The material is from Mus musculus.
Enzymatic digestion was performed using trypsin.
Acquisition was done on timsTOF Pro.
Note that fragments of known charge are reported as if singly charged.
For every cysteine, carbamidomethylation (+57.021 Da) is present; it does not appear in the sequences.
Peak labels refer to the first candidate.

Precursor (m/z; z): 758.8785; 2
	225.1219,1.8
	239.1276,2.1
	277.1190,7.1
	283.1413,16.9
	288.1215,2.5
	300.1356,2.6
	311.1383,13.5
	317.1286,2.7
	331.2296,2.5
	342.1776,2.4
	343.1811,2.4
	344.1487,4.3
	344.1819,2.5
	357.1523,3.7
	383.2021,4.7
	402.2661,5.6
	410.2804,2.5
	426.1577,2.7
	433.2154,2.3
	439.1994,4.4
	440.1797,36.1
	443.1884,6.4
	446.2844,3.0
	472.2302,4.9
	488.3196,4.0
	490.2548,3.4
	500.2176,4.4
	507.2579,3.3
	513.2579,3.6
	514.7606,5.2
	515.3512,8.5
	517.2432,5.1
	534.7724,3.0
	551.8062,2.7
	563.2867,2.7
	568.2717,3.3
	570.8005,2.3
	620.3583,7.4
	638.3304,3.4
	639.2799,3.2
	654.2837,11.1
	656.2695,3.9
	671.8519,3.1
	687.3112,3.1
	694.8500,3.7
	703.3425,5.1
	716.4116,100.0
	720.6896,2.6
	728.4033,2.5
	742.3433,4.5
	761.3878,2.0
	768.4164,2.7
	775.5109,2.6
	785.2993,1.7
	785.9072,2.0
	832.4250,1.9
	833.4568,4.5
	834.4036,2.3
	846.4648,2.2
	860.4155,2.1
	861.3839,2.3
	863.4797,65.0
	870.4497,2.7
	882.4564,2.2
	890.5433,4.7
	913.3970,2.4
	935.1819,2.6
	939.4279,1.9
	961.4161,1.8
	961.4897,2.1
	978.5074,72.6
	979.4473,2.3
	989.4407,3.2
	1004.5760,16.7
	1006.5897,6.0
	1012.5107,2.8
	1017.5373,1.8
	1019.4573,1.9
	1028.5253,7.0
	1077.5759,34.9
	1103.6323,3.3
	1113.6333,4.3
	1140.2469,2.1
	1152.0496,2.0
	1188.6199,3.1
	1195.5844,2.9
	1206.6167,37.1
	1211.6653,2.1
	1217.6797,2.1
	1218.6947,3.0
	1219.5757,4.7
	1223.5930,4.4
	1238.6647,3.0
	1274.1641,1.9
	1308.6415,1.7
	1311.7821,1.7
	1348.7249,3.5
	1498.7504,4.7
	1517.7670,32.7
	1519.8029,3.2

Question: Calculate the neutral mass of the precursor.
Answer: Evaluating 2 × (m/z − 1.00728) gives 1515.742 Da.

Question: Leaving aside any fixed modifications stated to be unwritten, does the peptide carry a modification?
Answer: Negative.

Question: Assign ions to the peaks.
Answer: 277.1190 internal-FE; 283.1413 a2; 311.1383 b2; 440.1797 b3; 488.3196 y4; 716.4116 y6; 863.4797 y7; 978.5074 y8; 1077.5759 y9; 1206.6167 y10

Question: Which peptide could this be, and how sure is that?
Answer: YFEVDFPMIVTR (confident)